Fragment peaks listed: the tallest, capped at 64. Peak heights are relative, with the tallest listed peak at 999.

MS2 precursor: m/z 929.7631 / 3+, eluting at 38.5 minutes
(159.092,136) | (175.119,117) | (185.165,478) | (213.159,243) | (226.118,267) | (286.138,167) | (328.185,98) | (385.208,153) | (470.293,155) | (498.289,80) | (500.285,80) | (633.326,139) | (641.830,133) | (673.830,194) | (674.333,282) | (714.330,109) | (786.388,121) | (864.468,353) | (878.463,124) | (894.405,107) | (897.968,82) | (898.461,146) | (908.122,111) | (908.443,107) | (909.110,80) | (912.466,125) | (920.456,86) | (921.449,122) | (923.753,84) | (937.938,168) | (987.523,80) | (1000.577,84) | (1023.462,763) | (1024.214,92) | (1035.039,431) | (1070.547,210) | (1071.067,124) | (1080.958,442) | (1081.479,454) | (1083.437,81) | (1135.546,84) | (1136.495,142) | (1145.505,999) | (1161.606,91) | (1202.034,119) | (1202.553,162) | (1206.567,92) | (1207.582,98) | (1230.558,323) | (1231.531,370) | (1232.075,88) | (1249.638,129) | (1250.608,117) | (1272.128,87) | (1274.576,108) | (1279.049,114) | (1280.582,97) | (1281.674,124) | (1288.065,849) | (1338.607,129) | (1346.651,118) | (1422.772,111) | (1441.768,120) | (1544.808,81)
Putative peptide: IVDGIEDGNSSEESQTFDFGSERIR - 90%
Mods: none; Chemical formula: C116H179N33O47; Explained intensity: 50%; Observed mass: 2786.267 Da; Stretches of unproven order: I1-V2, G8-N9, S11-E12, E13-D18, F19-I24
Ion assignments:
175.119: y1
185.165: a2
213.159: b2
286.138: DGI internal
328.185: b3
385.208: b4
470.293: a5
498.289: b5
786.388: y13++
864.468: y7
894.405: y15++
923.753: parent-H2O+++
937.938: y16++
1023.462: y18++
1080.958: y19++
1136.495: y20-H2O++
1145.505: y20++
1202.034: y21++
1230.558: y22++
1279.049: y23-H2O++
1288.065: y23++

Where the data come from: Precursor fragmentation: HCD. Origin: chemical peptide synthesis.